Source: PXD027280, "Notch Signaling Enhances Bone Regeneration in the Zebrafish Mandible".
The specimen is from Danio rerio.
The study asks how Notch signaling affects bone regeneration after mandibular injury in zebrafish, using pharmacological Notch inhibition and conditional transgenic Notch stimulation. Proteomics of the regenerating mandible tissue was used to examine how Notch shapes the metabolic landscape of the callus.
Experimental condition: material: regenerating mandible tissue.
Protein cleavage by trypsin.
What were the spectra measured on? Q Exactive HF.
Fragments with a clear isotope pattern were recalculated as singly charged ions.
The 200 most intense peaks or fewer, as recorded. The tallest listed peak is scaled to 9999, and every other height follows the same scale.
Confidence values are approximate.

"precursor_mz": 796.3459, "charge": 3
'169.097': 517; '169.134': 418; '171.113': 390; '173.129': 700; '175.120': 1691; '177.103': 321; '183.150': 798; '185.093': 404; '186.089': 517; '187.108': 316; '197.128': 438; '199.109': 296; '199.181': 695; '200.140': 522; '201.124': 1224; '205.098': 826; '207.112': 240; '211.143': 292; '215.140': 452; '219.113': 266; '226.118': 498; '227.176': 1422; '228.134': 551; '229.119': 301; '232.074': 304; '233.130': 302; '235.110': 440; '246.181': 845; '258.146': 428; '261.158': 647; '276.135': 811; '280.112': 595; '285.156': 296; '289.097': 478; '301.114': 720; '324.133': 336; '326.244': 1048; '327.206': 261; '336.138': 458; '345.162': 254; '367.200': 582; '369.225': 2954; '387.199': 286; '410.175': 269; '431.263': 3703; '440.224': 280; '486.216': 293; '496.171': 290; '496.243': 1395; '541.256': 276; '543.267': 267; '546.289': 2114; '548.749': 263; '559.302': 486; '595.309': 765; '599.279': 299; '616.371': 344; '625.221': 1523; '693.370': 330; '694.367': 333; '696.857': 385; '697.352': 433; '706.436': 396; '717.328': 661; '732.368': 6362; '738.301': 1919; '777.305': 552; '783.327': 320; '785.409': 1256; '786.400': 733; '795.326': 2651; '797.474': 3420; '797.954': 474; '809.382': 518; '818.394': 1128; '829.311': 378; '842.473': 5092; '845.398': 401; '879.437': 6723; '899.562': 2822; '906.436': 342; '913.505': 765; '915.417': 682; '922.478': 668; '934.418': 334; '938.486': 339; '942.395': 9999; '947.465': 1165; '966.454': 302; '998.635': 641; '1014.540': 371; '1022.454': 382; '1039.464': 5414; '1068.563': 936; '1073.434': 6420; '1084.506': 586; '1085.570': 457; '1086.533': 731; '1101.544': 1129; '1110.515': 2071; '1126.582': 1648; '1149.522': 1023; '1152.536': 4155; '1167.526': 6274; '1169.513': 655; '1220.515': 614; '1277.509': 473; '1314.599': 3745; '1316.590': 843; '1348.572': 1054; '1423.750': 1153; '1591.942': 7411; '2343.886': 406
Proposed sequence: ADHGDEIGFMFGAC[+57.0215]FWDGQVK
Reliability: confident, 99%
Precursor error: +0.5 ppm
Bonds covered: 13 of 20
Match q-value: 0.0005
From protein: Carboxylic ester hydrolase (ces3, Q1LUZ9)
Stretches of unproven order: A1-H3, G4-E6, G8-F9, G18-Q19, V20-K21
Peak assignments: 171.11 int(IG), 177.10 int(GF-CO), 186.09 int(GQ), 200.14 int(QV-CO), 205.10 int(GF), 228.13 int(QV), 232.07 int(AC[+57.0215]), 246.18 y2, 276.14 int(FGA), 285.16 int(GQV), 289.10 int(GAC[+57.0215]), 301.11 int(DGQ), 324.13 b3, 336.14 int(GFM), 431.26 y4, 440.22 y7 2+, 546.29 y5, 625.22 b6, 732.37 y6, 738.30 b7, 777.31 b8-H2O, 879.44 y7, 942.40 b9, 1022.45 y8-NH3, 1039.46 y8, 1073.43 b10, 1110.52 y9, 1149.52 y10-H2O, 1167.53 y10, 1220.52 b11, 1277.51 b12, 1314.60 y11, 1348.57 b13